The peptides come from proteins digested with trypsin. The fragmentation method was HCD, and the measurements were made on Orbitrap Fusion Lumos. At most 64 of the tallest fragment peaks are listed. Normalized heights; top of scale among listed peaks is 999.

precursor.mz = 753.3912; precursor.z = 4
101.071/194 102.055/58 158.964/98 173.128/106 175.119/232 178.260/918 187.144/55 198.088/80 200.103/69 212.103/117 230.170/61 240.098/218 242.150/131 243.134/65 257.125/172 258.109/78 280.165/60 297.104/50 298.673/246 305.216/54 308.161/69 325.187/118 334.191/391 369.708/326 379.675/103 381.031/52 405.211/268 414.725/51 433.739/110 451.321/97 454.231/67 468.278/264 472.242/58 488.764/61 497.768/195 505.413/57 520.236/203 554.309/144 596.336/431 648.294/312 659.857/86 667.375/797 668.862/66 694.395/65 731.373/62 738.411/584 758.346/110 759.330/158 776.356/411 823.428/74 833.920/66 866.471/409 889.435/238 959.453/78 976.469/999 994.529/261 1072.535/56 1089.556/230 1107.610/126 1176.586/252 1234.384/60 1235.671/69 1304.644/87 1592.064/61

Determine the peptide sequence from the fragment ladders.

The precursor is at m/z 753.3912, its charge is 4+, and its neutral mass is 3009.536 Da.

y series, read from the C-terminus, starting from water plus a proton (19.018):
y1 175.119: +156.101 = R
y3 405.211: +230.092 = a gap consistent with E + T, or M + V
y4 520.236: +115.025 = D
y5 648.294: +128.058 = Q
y6 776.356: +128.062 = Q
y7 889.435: +113.079 = L/I
y8 976.469: +87.034 = S
y9 1089.556: +113.087 = L/I
y10 1176.586: +87.030 = S
y11 1304.644: +128.058 = Q
What is left from the last y ion to MH+: 1705.90 = a gap that this step does not resolve

b fragments, read from the N-terminus, starting with one proton (1.007):
b1 468.278: +467.271 = Y with the terminal +304.21
b2 596.336: +128.058 = Q
b3 667.375: +71.039 = A
b4 738.411: +71.036 = A
b5 866.471: +128.060 = Q
b6 994.529: +128.058 = Q
b7 1107.610: +113.081 = L/I
b8 1235.671: +128.061 = Q

Given the precursor mass, the b ion at 1235.671 and the y ion at 1304.644 break bonds that are 471.24 apart: a gap that this step does not resolve

The steps fix (+304.21)-YQAAQQLQ(471.24 Da)QSLSLQQD(230.092 Da)R, where a mass stands for residues that they leave open. L stands for leucine or isoleucine, which have the same mass.

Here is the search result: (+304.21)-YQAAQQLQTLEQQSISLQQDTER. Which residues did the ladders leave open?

The gap of 471.24 is TLEQ, calculated 471.233.
The gap of 230.092 is TE, calculated 230.090.
Peptide mass: 3009.533 Da (calculated).

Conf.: high, 99%
Marked peaks:
Q immonium: 101.07
E immonium: 102.06
y1: 175.12
internal QA: 200.10
internal EQ-H2O: 240.10
internal QL: 242.15
internal LE: 243.13
internal QQ: 257.13
internal EQ: 258.11
whole tag: 305.22
y6-H2O²⁺: 379.68
y3: 405.21
b1: 468.28
internal QTLE: 472.24
y4: 520.24
b2: 596.34
y5: 648.29
b3: 667.38
b4: 738.41
y6-H2O: 758.35
y6-NH3: 759.33
y6: 776.36
b5: 866.47
y7: 889.44
y8: 976.47
b6: 994.53
y9-NH3: 1072.54
y9: 1089.56
b7: 1107.61
y10: 1176.59
b8: 1235.67
y11: 1304.64